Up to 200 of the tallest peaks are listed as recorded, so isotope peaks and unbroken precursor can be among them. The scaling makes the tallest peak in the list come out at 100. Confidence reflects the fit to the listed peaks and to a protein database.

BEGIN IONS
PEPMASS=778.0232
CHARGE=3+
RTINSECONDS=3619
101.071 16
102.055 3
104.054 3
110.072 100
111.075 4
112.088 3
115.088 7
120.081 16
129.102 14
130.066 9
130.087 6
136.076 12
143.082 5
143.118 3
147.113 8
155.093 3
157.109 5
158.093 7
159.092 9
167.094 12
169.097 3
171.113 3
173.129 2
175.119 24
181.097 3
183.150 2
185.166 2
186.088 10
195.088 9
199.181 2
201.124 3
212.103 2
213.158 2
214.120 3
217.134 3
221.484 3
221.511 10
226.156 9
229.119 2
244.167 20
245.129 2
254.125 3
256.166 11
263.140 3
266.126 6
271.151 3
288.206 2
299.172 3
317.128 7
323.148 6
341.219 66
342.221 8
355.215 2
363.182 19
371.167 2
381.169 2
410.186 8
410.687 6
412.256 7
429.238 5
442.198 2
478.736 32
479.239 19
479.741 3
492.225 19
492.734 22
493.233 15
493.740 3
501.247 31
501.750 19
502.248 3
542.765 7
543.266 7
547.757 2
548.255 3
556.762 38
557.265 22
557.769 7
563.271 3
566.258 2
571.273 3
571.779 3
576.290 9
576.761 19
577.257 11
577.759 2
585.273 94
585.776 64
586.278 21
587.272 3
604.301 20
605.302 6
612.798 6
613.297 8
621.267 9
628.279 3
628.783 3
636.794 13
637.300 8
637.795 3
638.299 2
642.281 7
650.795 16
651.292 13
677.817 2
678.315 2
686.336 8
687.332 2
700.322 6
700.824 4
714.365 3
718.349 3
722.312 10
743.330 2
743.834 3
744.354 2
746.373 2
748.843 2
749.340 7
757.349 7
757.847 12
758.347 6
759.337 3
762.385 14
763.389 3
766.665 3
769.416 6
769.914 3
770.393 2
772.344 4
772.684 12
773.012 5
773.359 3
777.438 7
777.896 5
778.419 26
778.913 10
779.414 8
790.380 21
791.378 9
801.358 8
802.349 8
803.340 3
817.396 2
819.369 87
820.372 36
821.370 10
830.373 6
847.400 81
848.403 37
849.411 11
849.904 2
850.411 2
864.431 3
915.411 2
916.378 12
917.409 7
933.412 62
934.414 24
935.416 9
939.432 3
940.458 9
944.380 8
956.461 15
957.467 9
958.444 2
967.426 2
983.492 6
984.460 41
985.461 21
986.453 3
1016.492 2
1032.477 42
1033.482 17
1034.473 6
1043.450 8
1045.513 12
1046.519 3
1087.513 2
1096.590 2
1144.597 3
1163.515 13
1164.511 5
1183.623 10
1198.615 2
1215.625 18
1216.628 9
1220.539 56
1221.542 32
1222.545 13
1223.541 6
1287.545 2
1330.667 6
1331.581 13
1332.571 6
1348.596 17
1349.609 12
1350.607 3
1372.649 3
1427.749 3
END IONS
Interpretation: RNWFWGHQGMVNPTEEGMR, 0.99
PTMs: none; Formula: C102H146N32O28S2; Monoisotopic mass: 2331.0426 Da; Mass error: +2.2 ppm; Intensity explained: 69%; Protein: Cytochrome P450 4F2 (CYP4F2, P78329); Position in protein: 57-75; Organism: Homo sapiens; Precursor neutral mass: 2331.048 Da; Residues the ladder does not order: R1-N2, G17-M18
Identified fragments: y1 175.119 | y3 363.182 | y4 492.225 | y5 621.267 | y6 722.312 | y7 819.369 | y7++ 410.186 | y8 933.412 | y9 1032.477 | y10 1163.515 | y11 1220.539 | y12 1348.596 | y13++ 743.330 | b2 271.151 | b3++ 229.119 | b4 604.301 | b5 790.380 | b6 847.400 | b7 984.460 | b7++ 492.734 | b8++ 556.762 | b9++ 585.273 | b10++ 650.795 | b11++ 700.322 | b12++ 757.349 | y1-H2O 157.109 | y1-NH3 158.093 | y7-H2O 801.358 | y7-NH3 802.349 | y8-H2O 915.411 | y8-NH3 916.378 | y12-NH3 1331.581 | b2-NH3 254.125 | b4-NH3 587.272 | b5-NH3 773.359 | b6-NH3 830.373 | b7-NH3 967.426 | b8-H2O++ 547.757 | b8-NH3++ 548.255 | b9-NH3++ 576.761 | b10-NH3++ 642.281 | b12-NH3++ 748.843 | a3 429.238 | a5 762.385 | a7 956.461 | prec-NH3+++ 772.344 | int. GH-CO 167.094 | int. QG 186.088 | int. GH 195.088 | int. NP 212.103 | int. VN 214.120 | int. HQ 266.126 | int. QGM 317.128 | int. GHQ 323.148 | int. WGH 381.169 | int. WFWG 577.257 | imm. Q 101.071 | imm. E 102.055 | imm. M 104.054 | imm. H 110.072 | imm. R-NH3 112.088 | imm. F 120.081 | imm. W 159.092 | imm. H isotope 111.075 | y7++ isotope 410.687 | b7++ isotope 493.233 | b8++ isotope 557.265 | b8++ 2nd isotope 557.769 | b9++ isotope 585.776 | b9++ 2nd isotope 586.278 | b4 isotope 605.302 | b10++ isotope 651.292 | b11++ isotope 700.824 | y13++ isotope 743.834 | b12++ isotope 757.847 | b12++ 2nd isotope 758.347 | a5 isotope 763.389 | b5 isotope 791.378 | y7 isotope 820.372 | y7 2nd isotope 821.370 | b6 isotope 848.403 | b6 2nd isotope 849.411 | b6 3rd isotope 850.411 | y8 isotope 934.414 | y8 2nd isotope 935.416 | a7 isotope 957.467 | b7 isotope 985.461 | y9 isotope 1033.482 | y10 isotope 1164.511 | y11 isotope 1221.542 | y11 2nd isotope 1222.545 | y11 3rd isotope 1223.541 | y12 isotope 1349.609 | y12 2nd isotope 1350.607

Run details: Species sampled: Homo sapiens. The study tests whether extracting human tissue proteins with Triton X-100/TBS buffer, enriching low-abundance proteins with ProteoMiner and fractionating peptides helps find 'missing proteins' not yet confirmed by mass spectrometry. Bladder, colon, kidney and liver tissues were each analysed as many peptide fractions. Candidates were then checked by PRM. The sample: material: liver tissue; method: LC-MS/MS, Q Exactive HF. Digested with trypsin. Fragmented using HCD.